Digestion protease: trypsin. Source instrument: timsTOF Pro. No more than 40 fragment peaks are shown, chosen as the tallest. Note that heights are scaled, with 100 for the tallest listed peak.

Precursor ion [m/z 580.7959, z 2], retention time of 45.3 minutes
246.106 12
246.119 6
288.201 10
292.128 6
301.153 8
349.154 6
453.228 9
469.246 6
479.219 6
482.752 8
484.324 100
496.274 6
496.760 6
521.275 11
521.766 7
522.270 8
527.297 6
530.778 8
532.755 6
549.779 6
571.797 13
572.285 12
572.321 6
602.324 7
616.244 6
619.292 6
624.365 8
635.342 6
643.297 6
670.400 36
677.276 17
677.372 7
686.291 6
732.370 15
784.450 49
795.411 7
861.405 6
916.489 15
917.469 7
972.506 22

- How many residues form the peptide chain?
  Peptide length = 10 residues.

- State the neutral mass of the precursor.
  Evaluating 2 × (m/z − 1.00728) gives 1159.577 Da.

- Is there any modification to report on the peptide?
  No, none to report.

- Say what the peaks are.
  y2 +LR 288.20, y4 +PV 484.32, y5 +W 670.40, y6 +N 784.45, y8 +GM 972.51, b3 +TSG 246.11, b6 +MNW 677.28, y9-H2O++ 521.28, y9-NH3++ 521.77, parent-H2O++ 571.80, parent-NH3++ 572.29, y9-NH3++ iso1 522.27

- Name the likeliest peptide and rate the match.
  TSGMNWPVLR (very strong, 99%)